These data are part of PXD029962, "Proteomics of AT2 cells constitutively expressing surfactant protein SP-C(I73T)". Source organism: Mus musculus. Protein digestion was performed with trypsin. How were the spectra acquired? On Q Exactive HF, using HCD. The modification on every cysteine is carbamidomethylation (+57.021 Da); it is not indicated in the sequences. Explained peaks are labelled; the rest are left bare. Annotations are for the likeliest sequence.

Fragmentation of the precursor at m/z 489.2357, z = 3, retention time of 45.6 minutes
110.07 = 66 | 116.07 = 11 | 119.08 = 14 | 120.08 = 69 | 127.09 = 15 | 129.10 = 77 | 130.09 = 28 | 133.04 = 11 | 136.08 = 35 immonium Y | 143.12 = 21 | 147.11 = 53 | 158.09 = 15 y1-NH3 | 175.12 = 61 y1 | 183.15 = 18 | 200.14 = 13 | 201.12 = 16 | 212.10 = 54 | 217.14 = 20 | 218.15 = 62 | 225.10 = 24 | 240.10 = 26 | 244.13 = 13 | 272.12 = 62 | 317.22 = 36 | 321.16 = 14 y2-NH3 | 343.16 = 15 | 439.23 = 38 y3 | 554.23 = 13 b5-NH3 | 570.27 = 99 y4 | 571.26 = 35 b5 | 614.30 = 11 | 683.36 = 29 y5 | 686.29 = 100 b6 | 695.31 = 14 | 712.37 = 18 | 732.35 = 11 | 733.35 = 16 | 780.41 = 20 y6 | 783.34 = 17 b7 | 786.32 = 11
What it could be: {"RQNGDDPLMTYR": "high"}
Elemental formula: C60H96N20O21S
Mass error: +5.0 ppm
Intensity explained: 37%
Bond coverage: 6 of 11
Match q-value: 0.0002
From protein: Prelamin-A/C (Lmna, P48678)
Species: Mus musculus
Measured neutral mass: 1464.685 Da